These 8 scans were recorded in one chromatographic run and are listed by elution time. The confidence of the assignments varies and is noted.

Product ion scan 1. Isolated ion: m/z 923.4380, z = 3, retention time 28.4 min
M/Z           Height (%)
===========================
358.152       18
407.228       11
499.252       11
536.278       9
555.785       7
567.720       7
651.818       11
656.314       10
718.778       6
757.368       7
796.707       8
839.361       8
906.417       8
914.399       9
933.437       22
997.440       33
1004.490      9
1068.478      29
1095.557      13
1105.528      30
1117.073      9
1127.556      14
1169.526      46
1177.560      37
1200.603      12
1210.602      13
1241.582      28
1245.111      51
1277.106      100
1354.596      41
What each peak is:
407.228 y3 +M[Oxidation]IK
536.278 y4 +E
839.361 y6 +C[Carbamidomethyl]E[Methyl]
997.440 y8 +GT
1068.478 y9 +A
1169.526 y10 +T
1354.596 y12 +NA
1241.582 y22²⁺
1277.106 y23²⁺ +A
933.437 y8-CH4SO
1105.528 y10-CH4SO
1245.111 y23-CH4SO²⁺
906.417 b18-NH3²⁺
358.152 internal GHY
Likeliest peptide: SQAETGEIKGHYLNATAGTC[Carbamidomethyl]E[Methyl]EM[Oxidation]IK (15%); alternatively SQAETGEIKGHYLNATAGTC[Carbamidomethyl]E[Methyl]EM[Oxidation]LK (15%); alternatively SQAETGEIKGHYLNATAGTC[Carbamidomethyl]EE[Methyl]M[Oxidation]IK (5%)
Measured neutral mass: 2767.292 Da

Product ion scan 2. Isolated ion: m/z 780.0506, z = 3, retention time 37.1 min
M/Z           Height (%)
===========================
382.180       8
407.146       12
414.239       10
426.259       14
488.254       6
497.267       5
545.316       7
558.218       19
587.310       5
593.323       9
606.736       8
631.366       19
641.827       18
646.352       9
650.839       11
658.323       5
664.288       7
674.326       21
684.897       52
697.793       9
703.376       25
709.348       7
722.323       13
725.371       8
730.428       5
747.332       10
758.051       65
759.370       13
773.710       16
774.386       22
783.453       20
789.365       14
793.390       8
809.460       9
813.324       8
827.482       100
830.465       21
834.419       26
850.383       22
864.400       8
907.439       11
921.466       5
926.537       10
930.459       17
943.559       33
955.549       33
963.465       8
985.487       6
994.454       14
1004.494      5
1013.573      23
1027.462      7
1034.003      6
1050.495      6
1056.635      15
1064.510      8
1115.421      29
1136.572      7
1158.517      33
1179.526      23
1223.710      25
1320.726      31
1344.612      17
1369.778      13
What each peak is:
730.428 y8
827.482 y9 +P
414.239 y9²⁺
926.537 y10 +V
1013.573 y11 +S
1223.710 y13 +PL
674.326 b6
813.324 b7 +D[Cation:Al]
1115.421 b10 +MGN
558.218 b10²⁺
606.736 b11²⁺ +P
809.460 y9-H2O
1320.726 y14-NH3
697.793 b13-H2O²⁺
747.332 b14-H2O²⁺
Likeliest peptide: RGM[Oxidation]DVVDMGNPLSVPVGGATLGR with an aluminium ion in place of three protons (+23.958 Da); the site is not settled (35%)
Measured neutral mass: 2337.130 Da

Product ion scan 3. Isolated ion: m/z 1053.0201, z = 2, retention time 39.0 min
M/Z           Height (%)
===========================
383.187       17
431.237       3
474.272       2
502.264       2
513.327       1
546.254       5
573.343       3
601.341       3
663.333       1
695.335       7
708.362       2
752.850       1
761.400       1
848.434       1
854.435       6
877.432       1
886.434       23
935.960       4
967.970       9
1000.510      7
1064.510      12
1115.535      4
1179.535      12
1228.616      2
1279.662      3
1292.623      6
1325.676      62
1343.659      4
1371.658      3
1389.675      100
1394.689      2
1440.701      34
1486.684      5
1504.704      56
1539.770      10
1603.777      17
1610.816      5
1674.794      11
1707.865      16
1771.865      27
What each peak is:
761.400 y6
848.434 y7 +S
1064.510 y9 +S[Formyl]T
1179.535 y10 +D
1292.623 y11 +L
1389.675 y12 +P
695.335 y12²⁺
1504.704 y13 +D
752.850 y13²⁺
1603.777 y14 +V
1674.794 y15 +A
1771.865 y16 +P
886.434 y16²⁺
967.970 y17²⁺ +Y
502.264 b5
601.341 b6 +V
1000.510 y9-CH4SO
1115.535 y10-CH4SO
1228.616 y11-CH4SO
1325.676 y12-CH4SO
1371.658 y12-H2O
1440.701 y13-CH4SO
1486.684 y13-H2O
1539.770 y14-CH4SO
1610.816 y15-CH4SO
1707.865 y16-CH4SO
854.435 y16-CH4SO²⁺
877.432 y16-H2O²⁺
474.272 a5
573.343 a6
Likeliest peptide: GIYPAVDPLDS[Formyl]TSTM[Oxidation]LQPR (60%); alternatively GIYPAVDPLDST[Formyl]STM[Oxidation]LQPR (30%)
Positional isomers that this scan does not fully resolve.
Measured neutral mass: 2104.026 Da

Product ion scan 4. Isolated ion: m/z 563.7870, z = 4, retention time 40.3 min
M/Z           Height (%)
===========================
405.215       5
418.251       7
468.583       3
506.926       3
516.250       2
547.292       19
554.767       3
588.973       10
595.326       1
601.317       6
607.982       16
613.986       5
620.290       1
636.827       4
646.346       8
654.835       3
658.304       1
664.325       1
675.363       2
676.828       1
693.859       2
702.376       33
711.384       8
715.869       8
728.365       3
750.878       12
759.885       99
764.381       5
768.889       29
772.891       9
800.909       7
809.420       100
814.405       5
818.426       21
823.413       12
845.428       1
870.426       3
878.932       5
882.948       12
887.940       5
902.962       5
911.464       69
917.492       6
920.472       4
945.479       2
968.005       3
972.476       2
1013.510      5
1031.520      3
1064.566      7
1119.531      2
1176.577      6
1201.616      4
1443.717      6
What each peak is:
547.292 y4
646.346 y5 +V
809.420 y6 +Y
405.215 y6²⁺
654.835 y10²⁺
711.384 y11²⁺ +L
759.885 y12²⁺ +D[Dehydrated]
506.926 y12³⁺
882.948 y14²⁺ +FV
588.973 y14³⁺
911.464 y15²⁺ +G
607.982 y15³⁺
968.005 y16²⁺ +L
1443.717 b13
702.376 y11-H2O²⁺
750.878 y12-H2O²⁺
800.909 y13-NH3²⁺
902.962 y15-NH3²⁺
Likeliest peptide: ESTLGFVD[Dehydrated]LLRDDYVEKDR (40%); alternatively ESTLGFVDLLRD[Dehydrated]DYVEKDR (10%); alternatively ESTLGFVDLLRDD[Dehydrated]YVEKDR (10%)
Positional isomers that this scan does not fully resolve.
Measured neutral mass: 2251.119 Da

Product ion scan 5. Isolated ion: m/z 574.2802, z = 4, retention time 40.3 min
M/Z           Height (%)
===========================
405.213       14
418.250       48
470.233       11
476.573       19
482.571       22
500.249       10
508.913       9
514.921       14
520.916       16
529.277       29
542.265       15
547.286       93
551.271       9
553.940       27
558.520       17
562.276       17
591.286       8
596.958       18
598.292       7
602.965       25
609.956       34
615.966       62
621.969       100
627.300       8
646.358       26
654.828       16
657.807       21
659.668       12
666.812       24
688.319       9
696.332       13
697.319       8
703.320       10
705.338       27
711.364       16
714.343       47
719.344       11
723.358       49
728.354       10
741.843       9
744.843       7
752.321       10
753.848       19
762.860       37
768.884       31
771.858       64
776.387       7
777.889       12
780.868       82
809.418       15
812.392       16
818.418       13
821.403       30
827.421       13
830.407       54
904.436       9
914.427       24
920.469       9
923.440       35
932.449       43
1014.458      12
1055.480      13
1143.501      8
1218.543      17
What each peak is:
418.250 y3 +KDR
547.286 y4 +E
646.358 y5 +V
809.418 y6 +Y
405.213 y6²⁺
666.812 y10²⁺
723.358 y11²⁺ +L
482.571 y11³⁺
780.868 y12²⁺ +D
520.916 y12³⁺
830.407 y13²⁺ +V
553.940 y13³⁺
602.965 y14³⁺ +F
932.449 y15²⁺ +G
621.969 y15³⁺
659.668 y16³⁺ +L
529.277 y4-H2O
657.807 y10-H2O²⁺
714.343 y11-H2O²⁺
771.858 y12-H2O²⁺
821.403 y13-H2O²⁺
923.440 y15-H2O²⁺
470.233 b5-H2O
Likeliest peptide: ESTLGFVDLLRDDYVEKDR, carrying an aluminium ion in place of three protons (+23.958 Da) at an undetermined site (90%)
Measured neutral mass: 2293.092 Da

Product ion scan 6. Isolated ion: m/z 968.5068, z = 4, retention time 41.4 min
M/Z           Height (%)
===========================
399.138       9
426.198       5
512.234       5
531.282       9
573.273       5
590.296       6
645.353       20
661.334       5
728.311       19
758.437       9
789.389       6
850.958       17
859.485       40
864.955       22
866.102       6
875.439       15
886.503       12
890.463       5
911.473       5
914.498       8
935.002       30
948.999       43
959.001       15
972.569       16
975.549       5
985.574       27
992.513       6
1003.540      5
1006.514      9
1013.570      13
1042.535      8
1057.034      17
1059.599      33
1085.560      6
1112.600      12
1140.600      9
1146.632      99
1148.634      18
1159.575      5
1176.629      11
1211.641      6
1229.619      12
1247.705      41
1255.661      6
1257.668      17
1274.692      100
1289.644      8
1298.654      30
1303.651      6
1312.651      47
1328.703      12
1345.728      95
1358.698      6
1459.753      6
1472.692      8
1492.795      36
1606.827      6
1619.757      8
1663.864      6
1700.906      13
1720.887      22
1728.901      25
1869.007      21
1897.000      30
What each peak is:
890.463 y8
1003.540 y9 +L
1140.600 y10 +H
1211.641 y11 +A
1358.698 y12 +F
1459.753 y13 +T
1728.901 y16 +PAT
864.955 y16²⁺
1897.000 y18 +PA
948.999 y18²⁺
1006.514 y19²⁺ +D
1057.034 y20²⁺ +T
1312.651 y25²⁺
875.439 y25³⁺
886.503 b9
985.574 b10 +V
1148.634 b11 +Y
1247.705 b12 +V
1303.651 y25-H2O²⁺
512.234 internal PADDL
Likeliest peptide: KGSITSIQAVYVPADDLTDPAPATTFAHLDATTVLS[Formyl]R (20%); alternatively KGSITSIQAVYVPADDLTDPAPATTFAHLDAT[Formyl]TVLSR (10%); alternatively KGSITSIQAVYVPADDLTDPAPATTFAHLDATT[Formyl]VLSR (10%)
Positional isomers that this scan does not fully resolve.
Measured neutral mass: 3869.998 Da

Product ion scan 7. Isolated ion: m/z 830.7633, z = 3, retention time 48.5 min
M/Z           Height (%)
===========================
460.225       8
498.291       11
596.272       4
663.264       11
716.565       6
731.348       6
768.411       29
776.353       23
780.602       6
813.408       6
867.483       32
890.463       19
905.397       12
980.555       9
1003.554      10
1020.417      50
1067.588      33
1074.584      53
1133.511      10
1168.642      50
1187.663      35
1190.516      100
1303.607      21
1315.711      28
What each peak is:
663.264 y5
776.353 y6 +L
905.397 y7 +E
1020.417 y8 +D
1133.511 y9 +L
1190.516 y10 +G
1303.607 y11 +L
890.463 b7
1003.554 b8 +I
1074.584 b9 +A
1187.663 b10 +I
Likeliest peptide: YKELQDIIAILGLDELS[Formyl]EEDR (85%)
Measured neutral mass: 2489.268 Da | Order not fixed by the main ion series: Y1-I7, S17-R21

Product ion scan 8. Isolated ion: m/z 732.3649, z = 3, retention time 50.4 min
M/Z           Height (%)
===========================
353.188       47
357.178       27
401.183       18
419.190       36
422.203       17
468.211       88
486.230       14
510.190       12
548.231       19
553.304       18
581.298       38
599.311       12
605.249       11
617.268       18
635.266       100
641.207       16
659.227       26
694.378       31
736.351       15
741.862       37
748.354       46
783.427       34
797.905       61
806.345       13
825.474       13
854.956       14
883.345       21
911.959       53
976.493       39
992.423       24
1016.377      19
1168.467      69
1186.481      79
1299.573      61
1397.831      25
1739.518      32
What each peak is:
419.190 y3 +EDR
548.231 y4 +E
635.266 y5 +S
748.354 y6 +L
1016.377 y8 +D[Cation:Al]E
1186.481 y10 +GL
1299.573 y11 +L
599.311 b5
783.427 b7 +IA
401.183 y3-H2O
1168.467 y10-H2O
353.188 b3-H2O
468.211 b4-H2O
581.298 b5-H2O
694.378 b6-H2O
357.178 internal LQD
Likeliest peptide: ELQDIIAILGLDELSEEDR + an aluminium ion in place of three protons (+23.958 Da) (site open) (90%)
Measured neutral mass: 2194.073 Da

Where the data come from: organism=Arabidopsis thaliana. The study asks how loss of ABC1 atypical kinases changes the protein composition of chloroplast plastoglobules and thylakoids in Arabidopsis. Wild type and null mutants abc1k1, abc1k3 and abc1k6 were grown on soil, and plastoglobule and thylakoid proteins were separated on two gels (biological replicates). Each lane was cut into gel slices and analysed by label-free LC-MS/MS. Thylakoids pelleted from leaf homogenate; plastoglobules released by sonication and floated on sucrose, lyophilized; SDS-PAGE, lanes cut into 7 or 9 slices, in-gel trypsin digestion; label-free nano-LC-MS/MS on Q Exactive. Sample details: strain: Col-0; time: 2.5 weeks growth; medium: soil, 16 hour photoperiod. The proteins were cleaved with trypsin. The mass spectrometer used for acquisition was Q Exactive.